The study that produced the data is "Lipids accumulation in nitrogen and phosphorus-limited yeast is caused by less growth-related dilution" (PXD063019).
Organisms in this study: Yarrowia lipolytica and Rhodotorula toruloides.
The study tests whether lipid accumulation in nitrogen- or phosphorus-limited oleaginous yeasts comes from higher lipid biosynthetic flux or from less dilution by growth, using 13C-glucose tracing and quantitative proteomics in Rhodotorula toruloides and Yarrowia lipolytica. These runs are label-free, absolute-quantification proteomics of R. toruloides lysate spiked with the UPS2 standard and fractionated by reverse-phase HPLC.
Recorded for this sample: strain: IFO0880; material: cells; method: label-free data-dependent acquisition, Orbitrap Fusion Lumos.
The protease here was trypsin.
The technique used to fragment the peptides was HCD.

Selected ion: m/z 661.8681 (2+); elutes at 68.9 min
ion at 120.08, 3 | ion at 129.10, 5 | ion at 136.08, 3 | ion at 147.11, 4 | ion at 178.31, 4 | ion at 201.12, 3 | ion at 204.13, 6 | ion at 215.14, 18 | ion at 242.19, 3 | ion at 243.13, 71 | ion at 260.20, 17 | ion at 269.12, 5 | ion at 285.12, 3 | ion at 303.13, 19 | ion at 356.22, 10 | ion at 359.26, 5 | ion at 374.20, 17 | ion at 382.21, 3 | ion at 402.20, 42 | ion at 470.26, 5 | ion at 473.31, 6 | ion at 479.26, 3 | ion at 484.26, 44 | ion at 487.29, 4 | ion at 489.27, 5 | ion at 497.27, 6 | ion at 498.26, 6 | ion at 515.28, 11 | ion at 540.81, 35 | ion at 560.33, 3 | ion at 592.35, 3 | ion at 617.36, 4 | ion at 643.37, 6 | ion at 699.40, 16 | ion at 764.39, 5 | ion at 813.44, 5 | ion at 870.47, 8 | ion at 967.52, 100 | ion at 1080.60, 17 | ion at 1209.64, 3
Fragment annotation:
| m/z | ion |
|---|---|
| 147.11 | y1+ |
| 204.13 | y2+ |
| 489.27 | y5+ |
| 699.40 | y7+ |
| 813.44 | y8+ |
| 870.47 | y9+ |
| 967.52 | y10+ |
| 484.26 | y10++ |
| 1080.60 | y11+ |
| 540.81 | y11++ |
| 1209.64 | y12+ |
| 243.13 | b2+ |
| 356.22 | b3+ |
| 129.10 | y1-H2O+ |
| 215.14 | a2+ |
| 269.12 | internal PGN |
| 479.26 | internal PGNPI |
| 592.35 | internal PGNPIL |
Putative peptide: IELPGNPILGDGK, probability 99%
Calculated monoisotopic mass: 1321.7242 Da | Error: -1.9 ppm | Intensity explained: 67% | Cleavages seen: 9 of 12 | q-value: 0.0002